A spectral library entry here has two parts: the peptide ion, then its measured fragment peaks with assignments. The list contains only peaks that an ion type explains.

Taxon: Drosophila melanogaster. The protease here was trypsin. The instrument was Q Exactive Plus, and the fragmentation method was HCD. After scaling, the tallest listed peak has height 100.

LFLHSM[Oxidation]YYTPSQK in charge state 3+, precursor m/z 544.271
120.081 67 immonium F
129.103 32 y1-18
130.087 13 y1-17
136.076 97 immonium Y
147.113 22 y1
223.155 7 int LH-28
230.132 17 y4^2
233.165 69 a2
251.150 34 int LH
257.161 7 y2-18
258.145 12 y2-17
261.160 19 b2
275.172 11 y2
295.140 9 int PSQ-18
313.150 7 int PSQ
362.204 22 y3
398.219 15 int FLH
441.250 11 y4-18
454.722 5 b7^2
459.257 100 y4
542.292 8 y5-18
560.304 47 y5
586.776 6 b9^2
597.282 8 y10-64^2
620.279 13 y10-18^2
629.283 31 y10^2
653.825 6 y11-64^2
654.329 7 y11-64^2 13C
676.820 14 y11-18^2
685.825 35 y11^2
705.358 6 y6-18
723.367 16 y6
727.360 12 b6-18
745.369 17 b6
750.352 11 y12-18^2
759.358 39 y12^2
886.430 11 y7
908.433 29 b7
1056.500 7 y9-64
1120.498 21 y9
Confidence: 0.99